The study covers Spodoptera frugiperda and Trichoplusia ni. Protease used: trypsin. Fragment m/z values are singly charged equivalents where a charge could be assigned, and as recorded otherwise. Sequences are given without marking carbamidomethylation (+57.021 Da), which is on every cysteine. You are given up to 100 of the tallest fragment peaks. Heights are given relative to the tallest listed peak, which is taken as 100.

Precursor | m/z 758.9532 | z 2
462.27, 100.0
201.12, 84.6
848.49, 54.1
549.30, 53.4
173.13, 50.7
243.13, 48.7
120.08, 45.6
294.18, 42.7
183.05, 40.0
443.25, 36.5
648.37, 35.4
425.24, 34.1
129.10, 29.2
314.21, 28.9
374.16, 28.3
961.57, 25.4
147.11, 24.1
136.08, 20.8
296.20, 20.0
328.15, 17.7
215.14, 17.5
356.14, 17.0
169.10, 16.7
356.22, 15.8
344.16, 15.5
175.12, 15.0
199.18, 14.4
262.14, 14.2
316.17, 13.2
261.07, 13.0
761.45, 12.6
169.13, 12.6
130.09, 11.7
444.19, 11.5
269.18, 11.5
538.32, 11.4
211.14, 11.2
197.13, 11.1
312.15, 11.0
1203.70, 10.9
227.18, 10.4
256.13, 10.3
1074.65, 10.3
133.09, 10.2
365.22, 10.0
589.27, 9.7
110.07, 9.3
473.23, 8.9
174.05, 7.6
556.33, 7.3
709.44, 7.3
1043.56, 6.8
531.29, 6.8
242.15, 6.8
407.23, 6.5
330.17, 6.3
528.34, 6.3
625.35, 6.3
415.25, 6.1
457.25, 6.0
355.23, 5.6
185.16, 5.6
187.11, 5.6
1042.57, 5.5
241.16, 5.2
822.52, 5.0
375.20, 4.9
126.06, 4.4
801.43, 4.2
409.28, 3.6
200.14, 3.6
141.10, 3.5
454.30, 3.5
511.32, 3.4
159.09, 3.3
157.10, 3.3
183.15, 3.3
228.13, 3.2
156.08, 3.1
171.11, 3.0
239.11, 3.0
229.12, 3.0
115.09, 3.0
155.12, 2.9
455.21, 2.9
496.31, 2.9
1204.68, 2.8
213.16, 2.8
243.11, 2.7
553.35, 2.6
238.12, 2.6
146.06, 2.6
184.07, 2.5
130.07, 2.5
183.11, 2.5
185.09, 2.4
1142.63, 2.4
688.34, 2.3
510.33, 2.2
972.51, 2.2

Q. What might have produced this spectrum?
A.
1. SLIELLSIVSPAFK - 99%

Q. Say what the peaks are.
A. imm(F) (120.08); y1-H2O (129.10); y1-NH3 (130.09); internal-PA-CO (141.10); y1 (147.11); internal-SP-CO (157.10); internal-PA (169.10); a2 (173.13); b2-H2O (183.11); internal-SP (185.09); internal-IV-CO (185.16); internal-VS (187.11); internal-LI-CO (199.18); b2 (201.12); internal-IV (213.16); internal-IE-CO (215.14); internal-LI (227.18); internal-SPA-H2O (238.12); internal-IE (243.13); internal-SPA (256.13); y2 (294.18); b3-H2O (296.20); b3 (314.21); internal-PAF (316.17); internal-LIE (356.22); y3 (365.22); a4 (415.25); b4-H2O (425.24); b4 (443.25); y4 (462.27); a5 (528.34); y5-H2O (531.29); b5-H2O (538.32); y5 (549.30); b5 (556.33); y6 (648.37); y7 (761.45); y8 (848.49); y9 (961.57); y10 (1074.65); y11 (1203.70)